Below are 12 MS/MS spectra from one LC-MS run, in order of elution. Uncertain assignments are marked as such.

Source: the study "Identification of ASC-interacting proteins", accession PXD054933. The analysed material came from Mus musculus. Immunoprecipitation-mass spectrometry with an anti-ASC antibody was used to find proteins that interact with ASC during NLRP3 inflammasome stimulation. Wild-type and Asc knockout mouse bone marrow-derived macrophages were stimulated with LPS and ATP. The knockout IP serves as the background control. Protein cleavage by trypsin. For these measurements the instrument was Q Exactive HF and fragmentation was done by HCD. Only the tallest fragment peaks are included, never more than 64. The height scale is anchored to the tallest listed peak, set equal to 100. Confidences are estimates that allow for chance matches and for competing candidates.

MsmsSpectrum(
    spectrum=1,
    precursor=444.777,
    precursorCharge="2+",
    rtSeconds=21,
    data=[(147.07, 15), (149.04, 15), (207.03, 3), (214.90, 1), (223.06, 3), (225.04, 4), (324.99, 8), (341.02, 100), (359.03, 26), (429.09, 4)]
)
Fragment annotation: no assignments
Best hit: unknown

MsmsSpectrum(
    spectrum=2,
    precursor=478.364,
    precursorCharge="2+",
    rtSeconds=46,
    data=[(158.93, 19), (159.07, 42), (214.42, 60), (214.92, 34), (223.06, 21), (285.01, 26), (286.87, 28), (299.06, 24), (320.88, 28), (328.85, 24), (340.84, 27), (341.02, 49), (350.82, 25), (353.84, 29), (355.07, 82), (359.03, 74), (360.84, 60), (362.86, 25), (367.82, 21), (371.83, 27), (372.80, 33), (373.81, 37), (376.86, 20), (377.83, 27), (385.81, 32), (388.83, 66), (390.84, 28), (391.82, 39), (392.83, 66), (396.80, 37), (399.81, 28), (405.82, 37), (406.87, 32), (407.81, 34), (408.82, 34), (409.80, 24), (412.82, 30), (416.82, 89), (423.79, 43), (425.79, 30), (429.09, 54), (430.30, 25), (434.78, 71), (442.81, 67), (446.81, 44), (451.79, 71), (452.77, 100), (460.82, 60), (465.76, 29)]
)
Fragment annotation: no assignments
Best hit: unassigned

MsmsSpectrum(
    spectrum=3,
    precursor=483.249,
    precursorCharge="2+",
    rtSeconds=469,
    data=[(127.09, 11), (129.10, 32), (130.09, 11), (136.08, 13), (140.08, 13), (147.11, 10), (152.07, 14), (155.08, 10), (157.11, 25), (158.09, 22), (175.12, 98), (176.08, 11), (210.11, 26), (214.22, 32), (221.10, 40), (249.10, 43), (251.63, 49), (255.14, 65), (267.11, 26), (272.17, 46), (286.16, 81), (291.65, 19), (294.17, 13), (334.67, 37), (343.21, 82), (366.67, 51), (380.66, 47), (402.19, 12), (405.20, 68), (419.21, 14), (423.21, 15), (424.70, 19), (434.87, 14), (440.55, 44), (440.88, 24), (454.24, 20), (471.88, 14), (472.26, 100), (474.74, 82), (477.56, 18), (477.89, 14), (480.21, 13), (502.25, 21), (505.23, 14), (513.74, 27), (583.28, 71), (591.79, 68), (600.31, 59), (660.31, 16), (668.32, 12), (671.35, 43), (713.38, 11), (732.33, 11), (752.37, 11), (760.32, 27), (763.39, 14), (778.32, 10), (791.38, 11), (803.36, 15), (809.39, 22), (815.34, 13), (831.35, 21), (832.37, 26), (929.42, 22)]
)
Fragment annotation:
157.11	y1-H2O
158.09	y1-NH3
175.12	y1
405.20	y8²⁺
474.74	parent-NH3²⁺
752.37	y7
763.39	a8
791.38	b8
809.39	y8
Best hit: RGFSANSAR
Confidence: 0.45

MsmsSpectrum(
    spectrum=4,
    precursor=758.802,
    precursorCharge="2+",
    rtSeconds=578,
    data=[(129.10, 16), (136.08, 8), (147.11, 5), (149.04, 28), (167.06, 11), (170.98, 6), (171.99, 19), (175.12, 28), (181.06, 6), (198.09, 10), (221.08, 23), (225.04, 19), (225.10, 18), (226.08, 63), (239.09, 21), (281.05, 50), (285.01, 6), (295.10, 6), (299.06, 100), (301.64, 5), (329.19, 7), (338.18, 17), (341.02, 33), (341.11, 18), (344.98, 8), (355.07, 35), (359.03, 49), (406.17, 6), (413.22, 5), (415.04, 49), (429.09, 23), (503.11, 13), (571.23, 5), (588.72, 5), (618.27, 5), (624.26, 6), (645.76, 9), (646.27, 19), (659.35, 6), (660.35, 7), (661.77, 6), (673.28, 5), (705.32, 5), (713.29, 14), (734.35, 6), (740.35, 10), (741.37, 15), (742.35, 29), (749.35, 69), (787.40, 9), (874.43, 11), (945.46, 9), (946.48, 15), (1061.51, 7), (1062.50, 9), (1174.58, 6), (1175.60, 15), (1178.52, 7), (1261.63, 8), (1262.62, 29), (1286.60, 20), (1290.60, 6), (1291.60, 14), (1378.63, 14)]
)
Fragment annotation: no assignments
Best hit: none found

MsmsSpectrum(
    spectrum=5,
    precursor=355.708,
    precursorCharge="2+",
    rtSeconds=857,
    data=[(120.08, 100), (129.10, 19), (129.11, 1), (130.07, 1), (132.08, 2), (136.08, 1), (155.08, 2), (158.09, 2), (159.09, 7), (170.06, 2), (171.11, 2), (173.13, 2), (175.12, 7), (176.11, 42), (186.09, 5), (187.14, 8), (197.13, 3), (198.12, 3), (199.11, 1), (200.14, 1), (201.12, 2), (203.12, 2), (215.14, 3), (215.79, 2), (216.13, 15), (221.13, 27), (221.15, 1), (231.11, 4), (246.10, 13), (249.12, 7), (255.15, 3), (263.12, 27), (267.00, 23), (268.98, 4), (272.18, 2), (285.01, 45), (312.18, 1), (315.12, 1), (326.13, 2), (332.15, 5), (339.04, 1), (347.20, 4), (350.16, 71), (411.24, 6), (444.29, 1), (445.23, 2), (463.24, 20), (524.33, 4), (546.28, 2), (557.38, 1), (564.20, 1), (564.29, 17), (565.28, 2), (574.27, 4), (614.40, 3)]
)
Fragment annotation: no assignments
Best hit: unknown

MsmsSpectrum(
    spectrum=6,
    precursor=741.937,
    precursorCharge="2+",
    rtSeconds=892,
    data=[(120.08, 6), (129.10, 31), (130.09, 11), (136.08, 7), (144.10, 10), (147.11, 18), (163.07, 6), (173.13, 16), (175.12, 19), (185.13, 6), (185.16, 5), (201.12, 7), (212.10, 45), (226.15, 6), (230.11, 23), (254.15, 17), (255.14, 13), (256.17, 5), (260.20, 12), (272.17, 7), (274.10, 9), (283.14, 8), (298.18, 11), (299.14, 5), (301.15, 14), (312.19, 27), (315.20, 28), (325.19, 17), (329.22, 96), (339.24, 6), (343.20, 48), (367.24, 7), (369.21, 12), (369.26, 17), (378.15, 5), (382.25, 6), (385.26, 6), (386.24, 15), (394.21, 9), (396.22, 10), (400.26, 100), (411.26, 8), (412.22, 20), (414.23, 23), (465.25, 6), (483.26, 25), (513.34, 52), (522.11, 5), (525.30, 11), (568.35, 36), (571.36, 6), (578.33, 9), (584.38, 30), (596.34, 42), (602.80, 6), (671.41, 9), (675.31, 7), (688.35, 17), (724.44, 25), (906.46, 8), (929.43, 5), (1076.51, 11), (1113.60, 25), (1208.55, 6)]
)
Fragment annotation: no assignments
Best hit: no confident match

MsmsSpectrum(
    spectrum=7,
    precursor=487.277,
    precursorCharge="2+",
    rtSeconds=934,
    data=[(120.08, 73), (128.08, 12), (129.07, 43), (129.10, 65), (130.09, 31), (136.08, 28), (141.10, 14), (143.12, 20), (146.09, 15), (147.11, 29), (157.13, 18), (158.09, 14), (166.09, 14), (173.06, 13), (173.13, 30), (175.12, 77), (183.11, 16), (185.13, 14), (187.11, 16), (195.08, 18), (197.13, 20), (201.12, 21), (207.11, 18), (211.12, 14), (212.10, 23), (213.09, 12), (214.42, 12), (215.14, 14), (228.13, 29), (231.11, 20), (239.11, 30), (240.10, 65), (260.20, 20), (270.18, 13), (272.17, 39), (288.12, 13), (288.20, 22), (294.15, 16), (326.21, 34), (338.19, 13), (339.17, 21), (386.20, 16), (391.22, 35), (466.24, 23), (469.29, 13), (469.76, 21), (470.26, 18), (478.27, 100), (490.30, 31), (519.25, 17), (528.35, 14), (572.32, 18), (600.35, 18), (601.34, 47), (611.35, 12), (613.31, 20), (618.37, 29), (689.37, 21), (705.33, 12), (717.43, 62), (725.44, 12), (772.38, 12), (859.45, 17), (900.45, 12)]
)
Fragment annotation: no assignments
Best hit: unknown

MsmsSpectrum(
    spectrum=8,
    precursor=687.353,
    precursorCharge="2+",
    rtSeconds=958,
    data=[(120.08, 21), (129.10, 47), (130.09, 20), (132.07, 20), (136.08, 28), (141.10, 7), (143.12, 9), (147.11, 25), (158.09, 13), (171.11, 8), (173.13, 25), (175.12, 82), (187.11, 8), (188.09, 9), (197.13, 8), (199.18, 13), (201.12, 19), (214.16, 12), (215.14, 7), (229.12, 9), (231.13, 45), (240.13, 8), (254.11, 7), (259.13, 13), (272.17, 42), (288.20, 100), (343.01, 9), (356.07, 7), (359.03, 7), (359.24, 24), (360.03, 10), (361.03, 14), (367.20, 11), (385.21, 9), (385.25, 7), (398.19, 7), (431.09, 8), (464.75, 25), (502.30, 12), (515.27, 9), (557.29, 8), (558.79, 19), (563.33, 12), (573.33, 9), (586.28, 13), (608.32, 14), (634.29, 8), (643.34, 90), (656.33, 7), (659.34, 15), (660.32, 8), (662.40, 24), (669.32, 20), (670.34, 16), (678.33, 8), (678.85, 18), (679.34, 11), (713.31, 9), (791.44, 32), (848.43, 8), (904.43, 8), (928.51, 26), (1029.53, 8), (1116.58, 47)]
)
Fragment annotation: no assignments
Best hit: no reliable match

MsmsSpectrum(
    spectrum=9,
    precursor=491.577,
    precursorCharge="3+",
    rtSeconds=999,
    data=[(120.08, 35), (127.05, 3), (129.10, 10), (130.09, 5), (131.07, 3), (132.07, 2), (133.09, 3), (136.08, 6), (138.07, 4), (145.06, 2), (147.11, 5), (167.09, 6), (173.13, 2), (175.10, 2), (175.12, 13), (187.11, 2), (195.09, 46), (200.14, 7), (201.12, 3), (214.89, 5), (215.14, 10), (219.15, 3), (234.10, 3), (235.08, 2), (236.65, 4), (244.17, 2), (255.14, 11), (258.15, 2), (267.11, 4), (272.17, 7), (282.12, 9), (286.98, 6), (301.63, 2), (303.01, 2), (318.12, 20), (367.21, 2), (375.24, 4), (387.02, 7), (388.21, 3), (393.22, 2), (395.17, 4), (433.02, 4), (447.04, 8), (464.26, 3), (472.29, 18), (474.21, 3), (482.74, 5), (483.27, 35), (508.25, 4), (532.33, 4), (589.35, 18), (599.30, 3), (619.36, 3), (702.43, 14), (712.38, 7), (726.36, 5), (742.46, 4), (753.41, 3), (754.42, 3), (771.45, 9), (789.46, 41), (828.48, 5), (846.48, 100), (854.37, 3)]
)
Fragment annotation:
120.08	imm. F
175.12	y1
236.65	y4²⁺
267.11	b2
375.24	y3
395.17	b3
472.29	y4
508.25	b4
619.36	y5
854.37	b8
Best hit: EHQISSGDFPSLR
Confidence: 0.70

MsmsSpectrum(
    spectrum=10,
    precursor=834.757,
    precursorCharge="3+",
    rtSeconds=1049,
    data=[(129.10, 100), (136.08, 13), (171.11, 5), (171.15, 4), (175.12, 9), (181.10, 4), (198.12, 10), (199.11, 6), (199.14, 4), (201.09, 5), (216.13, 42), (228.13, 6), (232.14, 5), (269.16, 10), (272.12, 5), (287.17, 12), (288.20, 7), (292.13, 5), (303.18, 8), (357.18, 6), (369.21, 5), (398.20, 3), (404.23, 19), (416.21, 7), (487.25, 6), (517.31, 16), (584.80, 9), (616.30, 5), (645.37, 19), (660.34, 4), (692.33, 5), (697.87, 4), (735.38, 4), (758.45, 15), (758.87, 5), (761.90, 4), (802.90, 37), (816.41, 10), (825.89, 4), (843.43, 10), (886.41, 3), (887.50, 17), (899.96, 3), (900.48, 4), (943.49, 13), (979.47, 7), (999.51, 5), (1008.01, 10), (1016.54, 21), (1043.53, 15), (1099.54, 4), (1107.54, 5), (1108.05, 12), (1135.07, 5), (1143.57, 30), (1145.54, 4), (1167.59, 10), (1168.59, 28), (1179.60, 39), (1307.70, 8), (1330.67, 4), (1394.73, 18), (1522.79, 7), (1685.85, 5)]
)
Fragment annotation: no assignments
Best hit: unassigned

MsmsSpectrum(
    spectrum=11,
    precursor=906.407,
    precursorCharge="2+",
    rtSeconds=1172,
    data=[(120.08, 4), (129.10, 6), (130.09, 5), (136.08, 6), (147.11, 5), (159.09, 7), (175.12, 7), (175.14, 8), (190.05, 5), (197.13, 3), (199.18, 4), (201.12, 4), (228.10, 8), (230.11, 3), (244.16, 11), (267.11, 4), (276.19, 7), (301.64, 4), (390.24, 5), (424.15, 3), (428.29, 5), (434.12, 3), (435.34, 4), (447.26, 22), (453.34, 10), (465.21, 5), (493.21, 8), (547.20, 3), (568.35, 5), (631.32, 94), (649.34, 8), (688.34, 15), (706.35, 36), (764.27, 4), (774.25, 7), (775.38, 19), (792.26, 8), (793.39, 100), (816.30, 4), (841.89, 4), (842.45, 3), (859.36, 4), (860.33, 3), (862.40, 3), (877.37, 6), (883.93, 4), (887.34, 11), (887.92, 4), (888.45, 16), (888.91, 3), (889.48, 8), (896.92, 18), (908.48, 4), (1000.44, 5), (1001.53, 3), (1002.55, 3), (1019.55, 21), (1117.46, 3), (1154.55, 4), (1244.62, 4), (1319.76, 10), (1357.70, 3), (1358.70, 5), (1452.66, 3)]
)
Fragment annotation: no assignments
Best hit: no confident match

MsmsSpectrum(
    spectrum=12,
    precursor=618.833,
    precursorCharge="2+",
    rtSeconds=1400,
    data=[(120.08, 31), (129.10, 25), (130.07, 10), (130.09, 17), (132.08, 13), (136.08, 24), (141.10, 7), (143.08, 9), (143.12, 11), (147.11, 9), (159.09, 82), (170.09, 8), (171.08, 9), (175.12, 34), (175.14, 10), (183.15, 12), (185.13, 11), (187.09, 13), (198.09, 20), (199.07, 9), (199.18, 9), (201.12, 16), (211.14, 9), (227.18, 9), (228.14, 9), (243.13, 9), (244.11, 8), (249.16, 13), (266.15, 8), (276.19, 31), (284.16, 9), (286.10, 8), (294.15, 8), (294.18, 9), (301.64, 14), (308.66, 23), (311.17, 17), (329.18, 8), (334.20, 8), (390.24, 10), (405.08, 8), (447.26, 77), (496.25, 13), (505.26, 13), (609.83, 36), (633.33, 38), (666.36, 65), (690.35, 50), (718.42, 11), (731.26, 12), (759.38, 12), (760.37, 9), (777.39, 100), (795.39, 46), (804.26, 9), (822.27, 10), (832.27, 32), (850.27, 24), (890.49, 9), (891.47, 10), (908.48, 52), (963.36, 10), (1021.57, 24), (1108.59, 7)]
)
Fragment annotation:
120.08	imm. F
175.12	y1
198.09	b2-H2O
199.07	b2-NH3
311.17	b3-H2O
329.18	b3
496.25	y4
609.83	parent-H2O²⁺
666.36	y6
777.39	y7-H2O
795.39	y7
891.47	y8-NH3
908.48	y8
1021.57	y9
1108.59	y10
Best hit: QSILEGLSFSR
Confidence: 0.98